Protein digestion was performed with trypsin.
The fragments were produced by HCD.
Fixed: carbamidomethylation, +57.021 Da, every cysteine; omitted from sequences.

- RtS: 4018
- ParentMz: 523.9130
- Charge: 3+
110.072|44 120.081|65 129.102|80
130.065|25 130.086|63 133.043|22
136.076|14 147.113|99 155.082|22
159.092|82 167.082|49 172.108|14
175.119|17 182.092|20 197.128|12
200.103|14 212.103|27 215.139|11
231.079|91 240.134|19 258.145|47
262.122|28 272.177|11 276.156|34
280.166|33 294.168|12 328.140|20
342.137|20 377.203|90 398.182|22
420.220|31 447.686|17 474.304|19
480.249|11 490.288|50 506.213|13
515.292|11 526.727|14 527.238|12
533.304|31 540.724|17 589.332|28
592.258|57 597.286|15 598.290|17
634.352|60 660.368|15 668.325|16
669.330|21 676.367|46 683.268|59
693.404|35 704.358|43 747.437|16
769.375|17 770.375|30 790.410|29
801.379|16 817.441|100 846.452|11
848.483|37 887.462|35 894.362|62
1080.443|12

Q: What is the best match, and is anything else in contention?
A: HRNDCPNWITEK (firm, 99%)

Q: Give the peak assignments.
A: 110.072: imm. H | 129.102: y1-H2O | 130.086: y1-NH3 | 133.043: imm. C(cam) | 147.113: y1 | 159.092: imm. W | 197.128: int(IT-H2O) | 212.103: int(PN) | 215.139: int(IT) | 258.145: y2-H2O | 262.122: b4++ | 276.156: y2 | 294.168: b2 | 342.137: b5++ | 377.203: y3 | 398.182: int(PNW) | 447.686: b7++ | 490.288: y4 | 506.213: b4-NH3 | 540.724: b8++ | 676.367: y5 | 683.268: b5 | 790.410: y6 | 887.462: y7 | 894.362: b7 | 1080.443: b8

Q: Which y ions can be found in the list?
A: y1, y2, y3, y4, y5, y6 and y7.

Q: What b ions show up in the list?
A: b2, b4, b5, b7 and b8.

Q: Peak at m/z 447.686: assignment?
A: That peak, m/z 447.686, is b7++: the first 7 residues (HRNDCPN), charge 2+.